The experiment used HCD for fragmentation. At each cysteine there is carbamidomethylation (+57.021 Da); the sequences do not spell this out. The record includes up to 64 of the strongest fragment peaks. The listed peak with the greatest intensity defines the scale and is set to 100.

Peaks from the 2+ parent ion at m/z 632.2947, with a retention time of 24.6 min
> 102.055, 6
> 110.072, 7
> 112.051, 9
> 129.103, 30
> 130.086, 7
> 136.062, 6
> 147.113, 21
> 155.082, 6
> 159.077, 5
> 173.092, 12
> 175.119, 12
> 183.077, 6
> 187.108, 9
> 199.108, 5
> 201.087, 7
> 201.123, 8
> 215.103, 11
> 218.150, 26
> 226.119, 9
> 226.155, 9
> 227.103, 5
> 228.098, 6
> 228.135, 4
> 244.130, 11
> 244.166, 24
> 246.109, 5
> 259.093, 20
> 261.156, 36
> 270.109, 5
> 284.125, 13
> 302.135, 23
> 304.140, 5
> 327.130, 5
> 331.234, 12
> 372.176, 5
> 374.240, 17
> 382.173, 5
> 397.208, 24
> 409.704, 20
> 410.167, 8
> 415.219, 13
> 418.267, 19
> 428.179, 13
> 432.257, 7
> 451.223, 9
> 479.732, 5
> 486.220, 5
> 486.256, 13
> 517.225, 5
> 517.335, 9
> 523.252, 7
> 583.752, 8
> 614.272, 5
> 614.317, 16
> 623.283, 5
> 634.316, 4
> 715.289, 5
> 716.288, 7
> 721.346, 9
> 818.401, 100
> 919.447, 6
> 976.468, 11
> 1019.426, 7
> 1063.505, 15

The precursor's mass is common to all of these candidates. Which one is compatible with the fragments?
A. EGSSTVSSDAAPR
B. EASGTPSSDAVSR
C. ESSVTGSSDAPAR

Choice B, EASGTPSSDAVSR. The matched b and y ions number 1 for A, 10 for B and 1 for C.

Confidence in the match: near certain, 99%
Peak labels: a1 (102.055) | a2 (173.092) | y1 (175.119) | b2-H2O (183.077) | b2 (201.087) | internal-SGT-H2O (228.098) | internal-SGT (246.109) | b3-H2O (270.109) | b4-H2O (327.130) | y8^2 (409.704) | b5-H2O (428.179) | y4 (432.257) | y9-H2O^2 (451.223) | y10-H2O^2 (479.732) | y11-H2O^2 (523.252) | y6 (634.316) | y7 (721.346) | y8 (818.401) | y9 (919.447) | y10 (976.468) | y11 (1063.505)